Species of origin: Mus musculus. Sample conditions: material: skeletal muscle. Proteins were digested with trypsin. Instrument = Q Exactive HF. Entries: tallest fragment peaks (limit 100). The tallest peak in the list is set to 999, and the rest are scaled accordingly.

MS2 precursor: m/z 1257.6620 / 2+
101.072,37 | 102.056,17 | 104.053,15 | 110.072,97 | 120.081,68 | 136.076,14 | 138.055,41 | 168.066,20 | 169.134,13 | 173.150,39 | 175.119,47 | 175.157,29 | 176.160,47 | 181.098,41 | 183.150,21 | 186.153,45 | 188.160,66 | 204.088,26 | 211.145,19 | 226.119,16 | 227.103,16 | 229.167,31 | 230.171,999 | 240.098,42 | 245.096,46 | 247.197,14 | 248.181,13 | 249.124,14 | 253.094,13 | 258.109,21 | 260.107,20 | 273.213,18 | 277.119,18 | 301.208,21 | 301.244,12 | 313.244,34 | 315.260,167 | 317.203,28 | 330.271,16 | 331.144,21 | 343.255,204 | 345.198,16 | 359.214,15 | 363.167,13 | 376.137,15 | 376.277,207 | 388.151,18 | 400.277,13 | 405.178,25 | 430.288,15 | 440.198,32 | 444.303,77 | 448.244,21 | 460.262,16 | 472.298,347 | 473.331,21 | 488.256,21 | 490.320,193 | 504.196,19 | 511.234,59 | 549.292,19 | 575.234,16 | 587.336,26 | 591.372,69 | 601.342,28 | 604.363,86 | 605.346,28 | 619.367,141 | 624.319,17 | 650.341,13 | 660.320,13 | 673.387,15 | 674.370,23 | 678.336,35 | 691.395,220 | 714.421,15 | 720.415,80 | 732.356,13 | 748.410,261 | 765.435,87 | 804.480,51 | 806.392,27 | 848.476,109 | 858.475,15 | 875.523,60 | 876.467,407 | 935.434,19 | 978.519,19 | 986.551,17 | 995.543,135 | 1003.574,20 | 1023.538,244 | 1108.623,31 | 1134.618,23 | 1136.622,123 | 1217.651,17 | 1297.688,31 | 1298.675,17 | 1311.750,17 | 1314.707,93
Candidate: [TMT6plex]-IEFEQFLPM[Oxidation]MQAISNNK[TMT6plex] (highly likely, 95%)
Modifications: a TMT 6/10/11-plex tag on the N-terminus, oxidation on M9 and a TMT 6/10/11-plex tag on K17; Elemental formula: C107[13C]8H182N24[15N]2O32S2; Matched intensity: 77%; Taxon: Mus musculus; Neutral mass: 2513.309 Da; Order not fixed by the main ion series: P8-M9
Assignments: 101.072 [imm(Q)]; 102.056 [imm(E)]; 104.053 [imm(M)]; 120.081 [imm(F)]; 183.150 [internal LP-CO]; 211.145 [internal LP]; 230.171 [tag ion]; 240.098 [internal EQ-H2O]; 245.096 [internal PM[Oxidation]]; 249.124 [internal EF-CO]; 258.109 [internal EQ]; 260.107 [internal MQ]; 277.119 [internal EF]; 315.260 [a1]; 331.144 [internal MQA]; 343.255 [b1]; 376.137 [internal PM[Oxidation]M]; 376.277 [y1]; 405.178 [internal FEQ]; 444.303 [a2]; 472.298 [b2]; 490.320 [y2]; 504.196 [internal PM[Oxidation]MQ]; 575.234 [internal PM[Oxidation]MQA]; 587.336 [y3-NH3]; 591.372 [a3]; 604.363 [y3]; 619.367 [b3]; 673.387 [y4-H2O]; 674.370 [y4-NH3]; 691.395 [y4]; 720.415 [a4]; 748.410 [b4]; 804.480 [y5]; 848.476 [a5]; 875.523 [y6]; 876.467 [b5]; 986.551 [y7-NH3]; 995.543 [a6]; 1003.574 [y7]; 1023.538 [b6]; 1108.623 [a7]; 1134.618 [y8]; 1136.622 [b7]; 1217.651 [y9-CH4SO]; 1314.707 [y10-CH4SO]